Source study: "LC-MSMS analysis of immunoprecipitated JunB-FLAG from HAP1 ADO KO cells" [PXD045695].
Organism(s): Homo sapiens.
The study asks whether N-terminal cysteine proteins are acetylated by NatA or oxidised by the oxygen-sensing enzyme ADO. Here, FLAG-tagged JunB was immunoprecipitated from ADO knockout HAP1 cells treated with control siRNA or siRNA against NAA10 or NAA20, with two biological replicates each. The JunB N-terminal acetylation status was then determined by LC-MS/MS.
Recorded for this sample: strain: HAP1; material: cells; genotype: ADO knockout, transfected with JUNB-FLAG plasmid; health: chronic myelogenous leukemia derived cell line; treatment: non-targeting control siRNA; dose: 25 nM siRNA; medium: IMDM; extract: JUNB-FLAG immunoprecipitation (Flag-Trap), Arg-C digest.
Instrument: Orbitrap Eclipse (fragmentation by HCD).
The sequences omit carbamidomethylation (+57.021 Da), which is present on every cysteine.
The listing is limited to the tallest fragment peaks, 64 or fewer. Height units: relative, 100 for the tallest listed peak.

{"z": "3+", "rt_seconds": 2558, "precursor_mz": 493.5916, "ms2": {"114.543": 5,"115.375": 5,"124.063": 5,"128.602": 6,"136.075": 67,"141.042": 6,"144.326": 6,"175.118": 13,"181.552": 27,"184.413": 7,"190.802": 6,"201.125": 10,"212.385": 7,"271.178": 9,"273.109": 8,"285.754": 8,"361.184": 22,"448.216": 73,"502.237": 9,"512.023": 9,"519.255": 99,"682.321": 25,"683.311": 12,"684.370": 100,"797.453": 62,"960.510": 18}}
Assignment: ADRLLDLYASGER
How sure: confident, 99%
Formula: C63H103N19O22 | Calculated mass: 1477.7525 Da | Precursor error: +0.3 ppm | Share of listed intensity explained: 77% | Cleavages seen: 6 of 12 | Protein match: Matrix remodeling-associated protein 8 (MXRA8, Q9BRK3) | Location: 219-231 | Protein's organism: Homo sapiens
Marked peaks:
| m/z | ion |
|---|---|
| 136.075 | Imm-Y |
| 175.118 | y1 |
| 361.184 | y3 |
| 448.216 | y4 |
| 519.255 | y5 |
| 682.321 | y6 |
| 684.370 | b6 |
| 797.453 | b7 |
| 960.510 | b8 |